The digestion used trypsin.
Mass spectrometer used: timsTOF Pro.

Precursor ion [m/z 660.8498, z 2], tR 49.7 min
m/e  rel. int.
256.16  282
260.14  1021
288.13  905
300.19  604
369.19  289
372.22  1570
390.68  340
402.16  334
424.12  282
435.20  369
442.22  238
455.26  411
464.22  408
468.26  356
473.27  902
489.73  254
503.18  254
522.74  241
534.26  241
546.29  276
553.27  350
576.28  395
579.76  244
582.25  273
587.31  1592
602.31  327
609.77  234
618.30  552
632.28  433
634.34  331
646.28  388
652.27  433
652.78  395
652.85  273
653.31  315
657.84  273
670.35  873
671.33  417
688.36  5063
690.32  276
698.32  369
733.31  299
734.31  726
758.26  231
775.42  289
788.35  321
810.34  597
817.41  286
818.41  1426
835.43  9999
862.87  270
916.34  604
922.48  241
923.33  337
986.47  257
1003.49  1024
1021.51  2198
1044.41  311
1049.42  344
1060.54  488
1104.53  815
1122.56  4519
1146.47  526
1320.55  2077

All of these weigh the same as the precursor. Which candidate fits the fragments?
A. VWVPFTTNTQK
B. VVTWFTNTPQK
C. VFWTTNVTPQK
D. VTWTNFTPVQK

Selected: B, VVTWFTNTPQK.

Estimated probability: 99%
Interpreted peaks: 288.13 internal TW, 372.22 y3+, 435.20 internal TWF, 455.26 y4-H2O+, 464.22 internal FTNT, 468.26 b4-H2O+, 473.27 y4+, 553.27 y9-NH3++, 587.31 y5+, 602.31 y10-H2O++, 670.35 y6-H2O+, 671.33 y6-NH3+, 688.36 y6+, 817.41 y7-H2O+, 835.43 y7+, 1003.49 y8-H2O+, 1021.51 y8+, 1104.53 y9-H2O+, 1122.56 y9+